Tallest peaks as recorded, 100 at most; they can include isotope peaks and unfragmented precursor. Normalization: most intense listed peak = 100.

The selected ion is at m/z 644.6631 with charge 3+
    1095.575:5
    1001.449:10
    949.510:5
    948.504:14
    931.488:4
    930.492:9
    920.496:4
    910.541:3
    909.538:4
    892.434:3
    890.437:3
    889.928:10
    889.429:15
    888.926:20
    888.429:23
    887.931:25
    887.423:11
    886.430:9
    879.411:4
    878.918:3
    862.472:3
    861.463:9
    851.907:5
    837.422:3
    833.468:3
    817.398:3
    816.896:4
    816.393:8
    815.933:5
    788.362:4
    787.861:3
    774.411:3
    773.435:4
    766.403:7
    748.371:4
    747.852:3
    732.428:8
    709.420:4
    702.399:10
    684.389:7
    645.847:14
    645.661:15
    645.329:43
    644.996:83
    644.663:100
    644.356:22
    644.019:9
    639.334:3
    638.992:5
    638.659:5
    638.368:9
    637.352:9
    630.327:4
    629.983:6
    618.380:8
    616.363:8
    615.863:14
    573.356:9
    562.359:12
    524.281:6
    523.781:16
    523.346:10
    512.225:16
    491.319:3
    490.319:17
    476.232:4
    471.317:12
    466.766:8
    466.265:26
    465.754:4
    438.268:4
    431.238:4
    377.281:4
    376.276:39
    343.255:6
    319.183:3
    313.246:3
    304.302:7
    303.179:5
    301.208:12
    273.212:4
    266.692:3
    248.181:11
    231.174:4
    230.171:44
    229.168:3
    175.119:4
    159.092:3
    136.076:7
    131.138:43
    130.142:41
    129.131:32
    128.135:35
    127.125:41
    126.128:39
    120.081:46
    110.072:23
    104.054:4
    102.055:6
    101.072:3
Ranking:
#1 (+229.16)-AHTMTDDVTFWK(+229.16), carrying a sodium ion in place of a proton (+21.982 Da) at an undetermined site - fairly high, 90%
Taxon: Rattus norvegicus
Peaks accounted for:
m/z 376.276: y1
m/z 562.359: y2
m/z 709.420: y3
m/z 909.538: y5
m/z 523.781: y6 2+
m/z 747.852: y10 2+
m/z 816.393: y11 2+
m/z 301.208: b1
m/z 438.268: b2
m/z 886.430: b6
m/z 512.225: b7 2+
m/z 273.212: a1
m/z 638.659: p-H2O 3+
m/z 644.663: p 3+
m/z 104.054: M immonium
m/z 110.072: H immonium
m/z 120.081: F immonium
m/z 159.092: W immonium
m/z 230.171: intact tag
m/z 126.128: reporter
m/z 127.125: reporter
m/z 128.135: reporter
m/z 129.131: reporter
m/z 130.142: reporter
m/z 131.138: reporter
m/z 231.174: intact tag 13C
m/z 377.281: y1 13C
m/z 524.281: y6 2+ 13C
m/z 638.992: p-H2O 3+ 13C
m/z 644.996: p 3+ 13C
m/z 645.329: p 3+ 13C2
m/z 645.661: p 3+ 13C3
m/z 816.896: y11 2+ 13C
m/z 817.398: y11 2+ 13C2
m/z 910.541: y5 13C

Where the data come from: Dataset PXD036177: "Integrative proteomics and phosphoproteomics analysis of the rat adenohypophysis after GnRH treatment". The biological source of the sample is Rattus norvegicus. The sample: material: adenohypophysis; multiplexed conditions: negative control and GnRH (gonadorelin) treated. The enzyme used for digestion was trypsin. For these measurements the instrument was Q Exactive HF and fragmentation was done by HCD.